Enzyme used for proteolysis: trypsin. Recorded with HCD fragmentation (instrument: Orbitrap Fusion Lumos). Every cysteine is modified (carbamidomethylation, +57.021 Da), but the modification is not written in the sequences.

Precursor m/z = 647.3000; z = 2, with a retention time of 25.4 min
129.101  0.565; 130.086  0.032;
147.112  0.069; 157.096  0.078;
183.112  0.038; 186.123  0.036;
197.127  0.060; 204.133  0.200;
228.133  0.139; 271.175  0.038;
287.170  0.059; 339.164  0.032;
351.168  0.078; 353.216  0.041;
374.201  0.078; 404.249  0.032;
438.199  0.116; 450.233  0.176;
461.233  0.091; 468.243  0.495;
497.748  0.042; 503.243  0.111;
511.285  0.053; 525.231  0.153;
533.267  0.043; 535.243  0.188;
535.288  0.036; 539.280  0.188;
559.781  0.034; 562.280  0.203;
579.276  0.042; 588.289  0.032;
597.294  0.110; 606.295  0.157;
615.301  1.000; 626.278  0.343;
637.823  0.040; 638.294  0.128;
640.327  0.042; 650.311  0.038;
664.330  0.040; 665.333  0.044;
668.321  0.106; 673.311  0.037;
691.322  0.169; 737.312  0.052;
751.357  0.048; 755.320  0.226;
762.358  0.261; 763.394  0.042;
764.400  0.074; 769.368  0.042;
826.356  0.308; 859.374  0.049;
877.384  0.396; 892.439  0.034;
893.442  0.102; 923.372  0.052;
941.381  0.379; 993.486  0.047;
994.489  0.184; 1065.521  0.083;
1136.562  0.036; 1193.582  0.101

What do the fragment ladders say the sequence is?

Converting the precursor at m/z 647.3000 (2+) to neutral mass gives 1292.585 Da.

The y-ion series, read from the C-terminus, with a start of 19.018 (water plus a proton):
y1 147.112: +128.094 = K
y2 204.133: +57.021 = G
y3 351.168: +147.035 = M(+15.99)
y4 438.199: +87.031 = S
y5 525.231: +87.032 = S
y6 626.278: +101.047 = T
y7 755.320: +129.042 = E
y8 826.356: +71.036 = A
y9 941.381: +115.025 = D
Mass difference, last y ion to MH+: 352.21 = an unassigned stretch

b series | from N-terminus | start H+ (1.007):
b ion 353.216: +352.209 = an unassigned stretch
b ion 468.243: +115.027 = D
b ion 539.280: +71.037 = A
b ion 668.321: +129.041 = E
b ion 769.368: +101.047 = T

Reading, N- to C-terminus: (352.209 Da)DAETSSM(ox)GK (unresolved stretches are given as masses).

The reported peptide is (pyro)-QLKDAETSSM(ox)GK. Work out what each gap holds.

The gap of 352.209 is (pyro)-QLK, calculated 352.211.
Calculated mass 1292.592 Da; observed 1292.585 Da.

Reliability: 99%
Annotation:
| m/z | ion |
|---|---|
| 615.301 | prec-CH4SO²⁺ |
| 129.101 | y1-H2O |
| 468.243 | b4 |
| 877.384 | y9-CH4SO |
| 941.381 | y9 |
| 626.278 | y6 |
| 826.356 | y8 |
| 762.358 | y8-CH4SO |
| 755.320 | y7 |
| 562.280 | y6-CH4SO |
| 204.133 | y2 |
| 535.243 | y10²⁺ |
| 539.280 | b5 |
| 450.233 | b4-H2O |
| 691.322 | y7-CH4SO |
| 525.231 | y5 |
| 638.294 | prec-H2O²⁺ |
| 438.199 | y4 |
| 503.243 | y10-CH4SO²⁺ |
| 668.321 | b6 |
| 461.233 | y5-CH4SO |
| 374.201 | y4-CH4SO |
| 351.168 | y3 |
| 147.112 | y1 |
| 197.127 | a2 |
| 287.170 | y3-CH4SO |
| 511.285 | a5 |
| 737.312 | y7-H2O |
| 923.372 | y9-H2O |
| 751.357 | b7-H2O |
| 769.368 | b7 |
| 640.327 | a6 |
| 353.216 | b3 |
| 650.311 | b6-H2O |
| 186.123 | y2-H2O |
| 130.086 | y1-NH3 |